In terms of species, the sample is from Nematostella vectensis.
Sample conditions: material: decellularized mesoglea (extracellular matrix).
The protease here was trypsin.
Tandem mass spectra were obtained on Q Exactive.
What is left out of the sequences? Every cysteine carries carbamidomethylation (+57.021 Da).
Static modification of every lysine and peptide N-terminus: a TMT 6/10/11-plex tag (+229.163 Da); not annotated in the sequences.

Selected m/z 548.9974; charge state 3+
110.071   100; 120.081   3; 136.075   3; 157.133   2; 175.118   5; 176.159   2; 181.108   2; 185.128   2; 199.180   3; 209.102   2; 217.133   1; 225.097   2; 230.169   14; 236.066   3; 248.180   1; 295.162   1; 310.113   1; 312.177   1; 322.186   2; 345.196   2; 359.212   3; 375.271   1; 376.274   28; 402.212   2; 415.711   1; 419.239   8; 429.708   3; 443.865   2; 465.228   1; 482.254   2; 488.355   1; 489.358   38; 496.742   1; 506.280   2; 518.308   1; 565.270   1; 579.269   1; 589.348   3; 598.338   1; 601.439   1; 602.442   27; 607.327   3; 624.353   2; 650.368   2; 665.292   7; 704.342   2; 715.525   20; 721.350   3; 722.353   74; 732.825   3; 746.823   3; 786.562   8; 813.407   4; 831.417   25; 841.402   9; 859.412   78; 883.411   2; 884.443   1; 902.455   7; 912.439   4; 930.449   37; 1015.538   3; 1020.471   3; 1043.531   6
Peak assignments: 376.274 is y1, 489.358 is y2, 602.442 is y3, 715.525 is y4, 786.562 is y5, 359.212 is b1, 506.280 is b2, 607.327 is b3, 722.353 is b4, 859.412 is b5, 930.449 is b6, 1043.531 is b7, 704.342 is b4-H2O, 841.402 is b5-H2O, 912.439 is b6-H2O, 831.417 is a5, 902.455 is a6, 1015.538 is a7, 157.133 is int(AL-CO), 181.108 is int(HA-CO), 185.128 is int(AL), 209.102 is int(HA), 322.186 is int(HAL), 110.071 is immonium H, 120.081 is immonium F, 230.169 is whole tag
First choice: EFTDHALILK (0.99)
Modifications: only the fixed ones | Formula: C71[13C]8H127N15[15N]2O20 | Calculated mass: 1643.9652 Da | Mass error: +3.1 ppm | Intensity explained: 85% | Bond coverage: 9 of 9 | Protein's organism: Nematostella vectensis | Observed mass: 1643.970 Da